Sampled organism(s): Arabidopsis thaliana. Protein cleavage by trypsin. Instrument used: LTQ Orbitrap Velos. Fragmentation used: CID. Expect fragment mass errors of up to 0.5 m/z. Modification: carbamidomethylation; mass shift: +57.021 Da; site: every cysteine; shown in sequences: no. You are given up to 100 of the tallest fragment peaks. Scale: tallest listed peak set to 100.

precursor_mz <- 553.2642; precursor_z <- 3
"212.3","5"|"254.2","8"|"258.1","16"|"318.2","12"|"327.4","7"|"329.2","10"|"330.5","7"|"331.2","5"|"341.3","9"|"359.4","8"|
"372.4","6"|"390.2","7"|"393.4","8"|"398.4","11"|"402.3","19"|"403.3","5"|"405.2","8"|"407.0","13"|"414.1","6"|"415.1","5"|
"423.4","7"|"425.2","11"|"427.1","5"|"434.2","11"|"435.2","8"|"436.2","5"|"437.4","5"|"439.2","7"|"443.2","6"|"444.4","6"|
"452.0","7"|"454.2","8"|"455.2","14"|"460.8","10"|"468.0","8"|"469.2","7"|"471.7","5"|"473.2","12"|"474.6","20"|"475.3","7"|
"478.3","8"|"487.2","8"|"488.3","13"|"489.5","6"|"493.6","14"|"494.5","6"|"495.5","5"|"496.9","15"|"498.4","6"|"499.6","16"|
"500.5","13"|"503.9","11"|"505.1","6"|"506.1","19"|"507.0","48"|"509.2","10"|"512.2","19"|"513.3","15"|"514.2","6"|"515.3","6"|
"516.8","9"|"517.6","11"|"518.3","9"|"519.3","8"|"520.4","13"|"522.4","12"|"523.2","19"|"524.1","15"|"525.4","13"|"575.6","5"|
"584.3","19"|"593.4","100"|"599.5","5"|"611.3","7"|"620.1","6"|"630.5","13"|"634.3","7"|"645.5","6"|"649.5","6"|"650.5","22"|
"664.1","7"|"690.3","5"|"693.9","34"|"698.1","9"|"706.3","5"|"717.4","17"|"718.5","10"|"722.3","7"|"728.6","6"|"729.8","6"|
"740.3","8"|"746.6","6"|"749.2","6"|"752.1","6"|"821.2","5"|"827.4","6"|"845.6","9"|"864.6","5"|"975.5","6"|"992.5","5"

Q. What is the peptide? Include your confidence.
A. [Acetyl]-TQSNPNEQSVELNR
Conf.: 0.99
Not ruled out: n/a

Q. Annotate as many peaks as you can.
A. 402.3 y3+; 630.5 y5+; 717.4 y6+; 845.6 y7+; 423.4 y7++; 593.4 y10++; 650.5 y11++; 693.9 y12++; 473.2 b4+; 254.2 b2-H2O+; 455.2 b4-H2O+; 403.3 y3+ isotope; 718.5 y6+ isotope

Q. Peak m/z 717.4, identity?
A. Assignment for m/z 717.4: y6+, i.e. the last 6 residues (SVELNR), charge 1+.